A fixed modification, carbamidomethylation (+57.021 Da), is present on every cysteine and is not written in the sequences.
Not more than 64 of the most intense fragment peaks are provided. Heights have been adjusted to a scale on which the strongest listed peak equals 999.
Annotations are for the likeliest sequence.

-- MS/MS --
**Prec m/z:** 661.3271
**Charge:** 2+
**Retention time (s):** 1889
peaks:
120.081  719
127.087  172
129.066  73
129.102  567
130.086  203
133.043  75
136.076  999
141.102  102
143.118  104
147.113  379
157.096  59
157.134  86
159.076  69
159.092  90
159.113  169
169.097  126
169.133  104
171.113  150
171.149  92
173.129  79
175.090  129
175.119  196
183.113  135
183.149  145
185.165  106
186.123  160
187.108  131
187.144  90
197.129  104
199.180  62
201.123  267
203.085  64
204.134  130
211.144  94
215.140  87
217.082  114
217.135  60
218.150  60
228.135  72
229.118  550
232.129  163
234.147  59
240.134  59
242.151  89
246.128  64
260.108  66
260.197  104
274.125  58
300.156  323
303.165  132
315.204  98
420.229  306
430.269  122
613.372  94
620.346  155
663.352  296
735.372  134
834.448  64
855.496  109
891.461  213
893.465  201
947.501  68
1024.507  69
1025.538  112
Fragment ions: y1-H2O = 129.102; b2 = 229.118; y1 = 147.113; b3 = 300.156; y3 = 420.229; a2 = 201.123; y8 = 891.461; y1-NH3 = 130.086; y5 = 620.346; y6 = 735.372; y2 = 260.197; C(cam) immonium = 133.043; int AMG = 260.108; y7 = 834.448
Peptide candidates: {"LDAMGVDSICIK": "99%"}
Error: -1.6 ppm
Matched intensity: 33%
Bonds covered: 9 of 11
Precursor neutral mass: 1320.640 Da
Stretches of unproven order: L1-D2, S8-I9

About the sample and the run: Enzyme used for proteolysis: trypsin. Instrument = Q Exactive HF; fragmentation = HCD.